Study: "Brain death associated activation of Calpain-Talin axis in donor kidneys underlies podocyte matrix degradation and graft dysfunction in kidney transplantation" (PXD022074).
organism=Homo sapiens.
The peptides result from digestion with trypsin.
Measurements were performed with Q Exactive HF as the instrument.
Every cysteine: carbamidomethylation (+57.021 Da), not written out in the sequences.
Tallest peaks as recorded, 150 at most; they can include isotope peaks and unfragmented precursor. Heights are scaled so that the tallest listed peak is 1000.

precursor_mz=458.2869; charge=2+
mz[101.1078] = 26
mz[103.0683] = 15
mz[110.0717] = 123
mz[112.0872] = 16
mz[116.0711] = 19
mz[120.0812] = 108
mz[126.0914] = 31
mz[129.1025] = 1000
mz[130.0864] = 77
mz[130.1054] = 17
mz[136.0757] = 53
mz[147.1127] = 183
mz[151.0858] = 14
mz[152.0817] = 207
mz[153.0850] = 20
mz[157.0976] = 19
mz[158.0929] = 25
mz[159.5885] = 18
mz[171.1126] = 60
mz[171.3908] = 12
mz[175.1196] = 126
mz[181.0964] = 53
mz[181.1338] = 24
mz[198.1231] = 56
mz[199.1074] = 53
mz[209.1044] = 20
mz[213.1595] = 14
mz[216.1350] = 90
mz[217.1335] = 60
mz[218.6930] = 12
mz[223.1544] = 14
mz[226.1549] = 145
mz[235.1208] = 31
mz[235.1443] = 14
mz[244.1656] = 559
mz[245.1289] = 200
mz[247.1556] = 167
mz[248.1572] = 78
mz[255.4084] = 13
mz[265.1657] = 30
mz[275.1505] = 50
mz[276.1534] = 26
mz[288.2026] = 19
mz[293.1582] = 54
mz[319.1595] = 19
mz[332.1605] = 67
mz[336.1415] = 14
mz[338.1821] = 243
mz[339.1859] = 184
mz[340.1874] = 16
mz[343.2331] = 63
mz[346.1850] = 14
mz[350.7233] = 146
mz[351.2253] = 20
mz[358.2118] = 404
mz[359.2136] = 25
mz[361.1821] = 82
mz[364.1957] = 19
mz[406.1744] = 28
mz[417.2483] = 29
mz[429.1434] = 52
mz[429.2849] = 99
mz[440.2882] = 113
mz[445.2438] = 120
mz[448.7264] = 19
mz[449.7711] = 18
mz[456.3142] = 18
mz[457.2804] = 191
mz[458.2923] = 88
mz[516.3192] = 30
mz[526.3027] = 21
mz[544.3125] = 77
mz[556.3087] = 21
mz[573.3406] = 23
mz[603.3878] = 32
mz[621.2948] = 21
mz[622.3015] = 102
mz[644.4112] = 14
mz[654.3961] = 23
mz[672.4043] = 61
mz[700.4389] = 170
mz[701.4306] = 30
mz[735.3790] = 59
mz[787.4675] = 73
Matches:
#1 KSPFLVPK | very strong, 99%
Modifications: none
Monoisotopic mass: 914.5589 Da
Precursor mass error: +0.3 ppm
Share of listed intensity explained: 56%
Protein match: Nucleoside diphosphate phosphatase ENTPD5 (ENTPD5, O75356)
Neutral mass: 914.559 Da
Stretches of unproven order: none
Peak labels: 101.1078 a1+, 120.0812 immonium F, 129.1025 y1-H2O+, 130.0864 y1-NH3+, 130.1054 y1-H2O+ 13C, 147.1127 y1+, 198.1231 b2-H2O+, 199.1074 b2-NH3+, 216.1350 b2+, 226.1549 y2-H2O+, 244.1656 y2+, 332.1605 int(SPF), 343.2331 y3+, 350.7233 y6++, 351.2253 y6++ 13C, 358.2118 int(PFL), 359.2136 int(PFL) 13C, 445.2438 int(SPFL), 449.7711 prec-NH3++, 456.3142 y4+, 457.2804 int(PFLV), 556.3087 b5-NH3+, 573.3406 b5+, 603.3878 y5+, 644.4112 a6+, 654.3961 b6-H2O+, 672.4043 b6+, 700.4389 y6+, 787.4675 y7+